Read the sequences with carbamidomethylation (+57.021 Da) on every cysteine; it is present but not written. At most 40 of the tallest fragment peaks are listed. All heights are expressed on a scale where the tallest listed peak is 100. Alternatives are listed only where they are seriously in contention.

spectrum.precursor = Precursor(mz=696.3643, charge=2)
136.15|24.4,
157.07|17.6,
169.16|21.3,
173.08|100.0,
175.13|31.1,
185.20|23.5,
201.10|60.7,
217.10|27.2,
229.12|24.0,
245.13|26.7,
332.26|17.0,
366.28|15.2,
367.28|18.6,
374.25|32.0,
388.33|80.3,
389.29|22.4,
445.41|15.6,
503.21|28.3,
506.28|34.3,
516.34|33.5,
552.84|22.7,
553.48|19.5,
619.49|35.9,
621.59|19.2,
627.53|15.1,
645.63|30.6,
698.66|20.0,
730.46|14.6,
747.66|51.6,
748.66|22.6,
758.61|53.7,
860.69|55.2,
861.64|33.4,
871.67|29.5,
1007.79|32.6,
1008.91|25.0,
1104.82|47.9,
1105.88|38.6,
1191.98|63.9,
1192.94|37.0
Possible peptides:
1) TVSPFLQLSEDR, 99%
Chemical formula: C61H98N16O21 | Error: +3.4 ppm | Neutral mass: 1390.714 Da | Order not shown by the fragments: T1-V2, S9-D11
Interpreted peaks:
* 175.13 = y1
* 367.28 = b4-H2O
* 374.25 = y6²⁺
* 506.28 = y4
* 619.49 = y5
* 627.53 = b6-H2O
* 645.63 = b6
* 730.46 = y6-NH3
* 747.66 = y6
* 748.66 = y6 isotope
* 860.69 = y7
* 861.64 = y7 isotope
* 1007.79 = y8
* 1008.91 = y8 isotope
* 1104.82 = y9
* 1105.88 = y9 isotope
* 1191.98 = y10
* 1192.94 = y10 isotope

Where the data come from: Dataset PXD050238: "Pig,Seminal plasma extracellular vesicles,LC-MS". Organism(s): Sus scrofa domesticus. Proteins were cut into peptides with trypsin. The instrument was Orbitrap Fusion, and the fragmentation method was HCD. Fragment masses are of low resolution, good to about 0.5 m/z.